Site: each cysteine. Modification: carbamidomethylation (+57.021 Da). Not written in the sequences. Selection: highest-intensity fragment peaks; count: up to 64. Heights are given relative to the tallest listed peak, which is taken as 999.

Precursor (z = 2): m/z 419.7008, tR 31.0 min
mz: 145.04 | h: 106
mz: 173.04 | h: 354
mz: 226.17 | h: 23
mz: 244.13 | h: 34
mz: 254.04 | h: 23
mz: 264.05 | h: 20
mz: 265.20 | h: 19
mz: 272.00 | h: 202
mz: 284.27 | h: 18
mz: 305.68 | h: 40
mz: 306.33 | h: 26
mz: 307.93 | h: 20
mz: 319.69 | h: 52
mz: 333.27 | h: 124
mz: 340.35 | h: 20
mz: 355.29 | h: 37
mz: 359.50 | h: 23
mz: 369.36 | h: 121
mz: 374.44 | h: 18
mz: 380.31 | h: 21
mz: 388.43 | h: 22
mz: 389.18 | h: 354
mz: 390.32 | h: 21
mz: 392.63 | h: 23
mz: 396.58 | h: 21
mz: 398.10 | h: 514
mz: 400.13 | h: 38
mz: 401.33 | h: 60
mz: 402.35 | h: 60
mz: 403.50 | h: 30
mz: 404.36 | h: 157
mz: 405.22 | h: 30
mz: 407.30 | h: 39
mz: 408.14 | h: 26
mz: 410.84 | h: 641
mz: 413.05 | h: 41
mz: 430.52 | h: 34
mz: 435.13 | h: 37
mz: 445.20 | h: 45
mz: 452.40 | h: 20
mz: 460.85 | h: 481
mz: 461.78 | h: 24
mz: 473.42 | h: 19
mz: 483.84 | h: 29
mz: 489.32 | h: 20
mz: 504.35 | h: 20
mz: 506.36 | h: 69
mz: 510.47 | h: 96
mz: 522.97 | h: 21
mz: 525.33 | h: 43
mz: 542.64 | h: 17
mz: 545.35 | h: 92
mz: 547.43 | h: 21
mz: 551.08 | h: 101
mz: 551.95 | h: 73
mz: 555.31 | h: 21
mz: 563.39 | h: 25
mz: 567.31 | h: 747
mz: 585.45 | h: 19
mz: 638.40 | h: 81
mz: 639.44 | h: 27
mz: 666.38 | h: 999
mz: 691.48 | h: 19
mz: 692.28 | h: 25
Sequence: [Carbamyl]-EVYAGEK
Estimated probability: 0.90
Precursor error: +0.2 ppm
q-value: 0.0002
Residues the ladder does not order: none
Assignments:
a1 145.04
b1 173.04
a2 244.13
b2 272.00
y3 333.27
y4 404.36
y4+i 405.22
a3 407.30
p-H2O²⁺ 410.84
b3 435.13
b4 506.36
b5-H2O 545.35
b5 563.39
y5 567.31
y6 666.38
b6 692.28

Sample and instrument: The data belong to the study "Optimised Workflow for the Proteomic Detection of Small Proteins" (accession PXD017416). Organism(s): Bacillus subtilis subsp. subtilis str. 168. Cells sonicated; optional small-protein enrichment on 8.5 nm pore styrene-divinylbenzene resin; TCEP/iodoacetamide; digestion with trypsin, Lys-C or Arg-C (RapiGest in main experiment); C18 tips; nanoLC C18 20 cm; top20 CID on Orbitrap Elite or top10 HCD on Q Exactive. Conditions of this sample: strain: 168 trp+; material: cells; extract: Lys-C digest; method: LTQ Orbitrap Elite, CID. For digestion, trypsin was used. The spectra were recorded with CID fragmentation. Expect fragment mass errors of up to 0.5 m/z.